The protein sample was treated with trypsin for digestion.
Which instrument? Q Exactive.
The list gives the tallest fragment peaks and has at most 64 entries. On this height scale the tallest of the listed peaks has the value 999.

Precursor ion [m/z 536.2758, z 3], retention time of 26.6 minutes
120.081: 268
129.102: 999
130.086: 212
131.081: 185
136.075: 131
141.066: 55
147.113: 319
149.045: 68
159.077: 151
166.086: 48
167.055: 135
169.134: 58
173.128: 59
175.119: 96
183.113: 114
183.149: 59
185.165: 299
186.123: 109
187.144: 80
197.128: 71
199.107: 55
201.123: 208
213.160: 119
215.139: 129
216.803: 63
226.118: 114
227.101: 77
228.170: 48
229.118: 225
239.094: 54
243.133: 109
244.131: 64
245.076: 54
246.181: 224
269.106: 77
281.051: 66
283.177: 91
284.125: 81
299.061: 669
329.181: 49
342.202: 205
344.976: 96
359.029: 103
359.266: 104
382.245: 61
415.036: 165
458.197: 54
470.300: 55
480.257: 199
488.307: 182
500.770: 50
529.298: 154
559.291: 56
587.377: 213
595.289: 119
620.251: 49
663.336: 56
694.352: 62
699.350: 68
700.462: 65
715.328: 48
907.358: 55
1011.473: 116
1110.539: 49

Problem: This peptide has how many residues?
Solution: 15 amino acid residues.

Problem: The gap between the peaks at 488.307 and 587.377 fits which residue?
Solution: The peaks are 99.070 apart, matching valine (V) with residue mass 99.068.

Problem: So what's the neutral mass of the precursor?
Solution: A neutral mass of 1605.806 Da follows from (m/z − 1.00728) × 3.

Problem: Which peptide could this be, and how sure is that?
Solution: GTSDKSSDELVEIVK [confident]

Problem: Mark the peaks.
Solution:
y1-H2O	129.10
y1-NH3	130.09
a2	131.08
b2-H2O	141.07
y1	147.11
b2	159.08
y2-H2O	228.17
y2	246.18
internal ELV	342.20
y3	359.27
y4-H2O	470.30
y4	488.31
y5	587.38
y6	700.46
b9	907.36